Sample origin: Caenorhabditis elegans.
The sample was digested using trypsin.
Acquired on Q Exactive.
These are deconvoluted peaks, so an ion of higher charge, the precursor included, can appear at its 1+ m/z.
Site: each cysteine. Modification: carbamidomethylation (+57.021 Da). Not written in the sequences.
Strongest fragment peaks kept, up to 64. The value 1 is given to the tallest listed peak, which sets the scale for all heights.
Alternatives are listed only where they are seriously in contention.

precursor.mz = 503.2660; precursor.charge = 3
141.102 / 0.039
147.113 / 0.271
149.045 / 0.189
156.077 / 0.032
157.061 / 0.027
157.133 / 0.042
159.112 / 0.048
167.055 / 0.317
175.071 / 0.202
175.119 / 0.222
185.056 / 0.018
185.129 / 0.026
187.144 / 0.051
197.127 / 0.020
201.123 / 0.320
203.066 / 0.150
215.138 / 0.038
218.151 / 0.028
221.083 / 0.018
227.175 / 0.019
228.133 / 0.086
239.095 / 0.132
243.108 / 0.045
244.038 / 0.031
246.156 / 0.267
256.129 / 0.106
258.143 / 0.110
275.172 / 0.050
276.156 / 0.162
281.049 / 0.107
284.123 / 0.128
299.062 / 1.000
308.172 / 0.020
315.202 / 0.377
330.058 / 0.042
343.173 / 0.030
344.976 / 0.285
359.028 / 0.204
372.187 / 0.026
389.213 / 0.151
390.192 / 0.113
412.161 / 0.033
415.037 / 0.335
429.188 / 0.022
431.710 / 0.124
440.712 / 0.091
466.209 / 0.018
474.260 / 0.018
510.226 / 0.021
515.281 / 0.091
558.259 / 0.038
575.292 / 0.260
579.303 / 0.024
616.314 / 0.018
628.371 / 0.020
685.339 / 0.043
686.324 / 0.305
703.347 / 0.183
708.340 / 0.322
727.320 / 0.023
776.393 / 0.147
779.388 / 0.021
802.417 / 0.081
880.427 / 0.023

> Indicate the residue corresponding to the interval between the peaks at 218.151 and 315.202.
Subtraction gives 97.051, which matches the residue mass of proline (P) (97.053).

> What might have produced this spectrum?
HRN(+0.98)GLEATIAEPAK
Probability correct: 95%
Other possibilities: nothing close

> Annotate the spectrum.
147.11 [y1] | 218.15 [y2] | 315.20 [y3] | 515.28 [y5] | 258.14 [y5 2+] | 628.37 [y6] | 466.21 [b4] | 579.30 [b5] | 708.34 [b6] | 779.39 [b7] | 390.19 [b7 2+] | 880.43 [b8] | 440.71 [b8 2+] | 201.12 [y2-NH3] | 276.16 [b2-H2O] | 431.71 [b8-H2O 2+]

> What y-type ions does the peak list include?
y1, y2, y3, y5 and y6.

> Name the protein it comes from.
SAP domain-containing protein (acin-1, P91156), residues 376 to 389.

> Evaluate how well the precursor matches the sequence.
Error in ppm: -1.9 (calculated m/z 503.2670).